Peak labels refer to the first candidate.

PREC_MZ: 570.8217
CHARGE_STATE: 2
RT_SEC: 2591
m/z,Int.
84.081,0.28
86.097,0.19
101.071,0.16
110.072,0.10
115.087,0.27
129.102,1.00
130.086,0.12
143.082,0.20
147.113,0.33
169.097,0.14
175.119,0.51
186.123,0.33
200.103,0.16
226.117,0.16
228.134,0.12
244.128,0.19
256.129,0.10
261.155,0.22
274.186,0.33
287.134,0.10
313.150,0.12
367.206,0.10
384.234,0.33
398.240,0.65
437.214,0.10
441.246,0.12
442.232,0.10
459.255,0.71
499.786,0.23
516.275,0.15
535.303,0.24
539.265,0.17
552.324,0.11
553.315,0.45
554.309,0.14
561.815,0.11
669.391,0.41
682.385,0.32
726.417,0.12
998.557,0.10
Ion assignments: y1 = 147.113, y2 = 261.155, y4 = 459.255, y6 = 669.391, y9 = 998.557, y9++ = 499.786, y10++ = 535.303, b2 = 143.082, b3 = 200.103, b4 = 287.134, b7 = 682.385, y1-H2O = 129.102, y1-NH3 = 130.086, y2-NH3 = 244.128, y4-H2O = 441.246, y4-NH3 = 442.232, a2 = 115.087, precursor-H2O++ = 561.815, int PTN = 313.150, imm K-NH3 = 84.081, imm L/I = 86.097
Suggested sequence: AAGSK[Carbamidomethyl]PIPTNK (prob. 75%)

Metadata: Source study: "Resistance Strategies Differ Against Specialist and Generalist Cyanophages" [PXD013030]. Experimental condition: organism: Synechococcus; treatment: cyanophage infection. Protease used: trypsin. Mass spectrometer: Q Exactive. Fragmentation method: HCD.